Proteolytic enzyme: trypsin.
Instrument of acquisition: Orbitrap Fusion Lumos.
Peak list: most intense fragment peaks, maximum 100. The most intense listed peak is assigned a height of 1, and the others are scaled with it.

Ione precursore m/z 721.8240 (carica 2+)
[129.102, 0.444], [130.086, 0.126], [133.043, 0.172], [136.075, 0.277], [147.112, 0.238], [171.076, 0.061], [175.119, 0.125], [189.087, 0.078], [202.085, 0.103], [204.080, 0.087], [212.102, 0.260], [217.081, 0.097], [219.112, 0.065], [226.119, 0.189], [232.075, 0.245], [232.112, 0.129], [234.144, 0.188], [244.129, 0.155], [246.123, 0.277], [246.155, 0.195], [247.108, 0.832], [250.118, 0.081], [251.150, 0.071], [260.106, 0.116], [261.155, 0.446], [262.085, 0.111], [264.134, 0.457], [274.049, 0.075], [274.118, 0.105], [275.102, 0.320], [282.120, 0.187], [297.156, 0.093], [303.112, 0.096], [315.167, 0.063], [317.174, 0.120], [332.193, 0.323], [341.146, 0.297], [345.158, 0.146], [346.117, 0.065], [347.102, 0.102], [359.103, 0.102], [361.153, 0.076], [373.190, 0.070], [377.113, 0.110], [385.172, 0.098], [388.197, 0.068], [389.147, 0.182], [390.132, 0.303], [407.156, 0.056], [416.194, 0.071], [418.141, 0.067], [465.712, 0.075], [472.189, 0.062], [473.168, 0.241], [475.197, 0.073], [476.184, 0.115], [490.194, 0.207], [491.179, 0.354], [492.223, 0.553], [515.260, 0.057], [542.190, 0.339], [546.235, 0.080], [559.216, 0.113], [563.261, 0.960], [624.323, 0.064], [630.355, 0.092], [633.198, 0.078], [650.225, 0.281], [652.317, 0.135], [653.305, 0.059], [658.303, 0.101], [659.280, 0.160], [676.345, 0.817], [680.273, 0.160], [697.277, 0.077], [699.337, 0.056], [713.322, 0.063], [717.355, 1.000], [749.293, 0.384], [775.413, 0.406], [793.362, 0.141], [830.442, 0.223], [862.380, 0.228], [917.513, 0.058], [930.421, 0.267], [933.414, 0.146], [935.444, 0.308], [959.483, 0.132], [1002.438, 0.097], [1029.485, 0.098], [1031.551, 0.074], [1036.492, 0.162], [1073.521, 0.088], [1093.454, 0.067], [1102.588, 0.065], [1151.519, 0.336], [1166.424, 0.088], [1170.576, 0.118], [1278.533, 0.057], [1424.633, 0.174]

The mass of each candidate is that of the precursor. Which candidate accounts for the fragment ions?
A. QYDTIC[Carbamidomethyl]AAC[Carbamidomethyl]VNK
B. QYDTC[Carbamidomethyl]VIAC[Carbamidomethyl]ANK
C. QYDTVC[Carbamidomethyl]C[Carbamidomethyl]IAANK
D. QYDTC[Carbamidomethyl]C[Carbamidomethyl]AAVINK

Which one? B, QYDTC[Carbamidomethyl]VIAC[Carbamidomethyl]ANK. Tally of matched b and y ions: 6 for A, 11 for B, 8 for C and 7 for D.

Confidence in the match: 0.99
Identified fragments:
ion	m/z
y1	147.112
y2	261.155
y3	332.193
y4	492.223
y5	563.261
y6	676.345
y7	775.413
y8	935.444
y9	1036.492
y10	1151.519
b3	407.156
y1-H2O	129.102
y1-NH3	130.086
y2-NH3	244.129
y3-NH3	315.167
y4-NH3	475.197
y5-NH3	546.235
b2-H2O	274.118
b2-NH3	275.102
b3-H2O	389.147
b3-NH3	390.132
b4-H2O	490.194
b4-NH3	491.179
b5-H2O	650.225
b6-H2O	749.293
b7-H2O	862.380
b8-H2O	933.414
b9-H2O	1093.454
b11-H2O	1278.533
a2	264.134
int(DT-CO)	189.087
int(AC[Carbamidomethyl]-CO)	204.080
int(DT)	217.081
int(AC[Carbamidomethyl])	232.075
int(C[Carbamidomethyl]V-CO)	232.112
int(C[Carbamidomethyl]V)	260.106
int(TC[Carbamidomethyl])	262.085
int(AC[Carbamidomethyl]A)	303.112
int(IAC[Carbamidomethyl])	345.158
int(C[Carbamidomethyl]AN)	346.117
int(DTC[Carbamidomethyl]-H2O)	359.103
int(TC[Carbamidomethyl]V)	361.153
int(C[Carbamidomethyl]VI)	373.190
int(DTC[Carbamidomethyl])	377.113
int(IAC[Carbamidomethyl]A)	416.194
int(DTC[Carbamidomethyl]V)	476.184
immonium C(cam)	133.043
immonium Y	136.075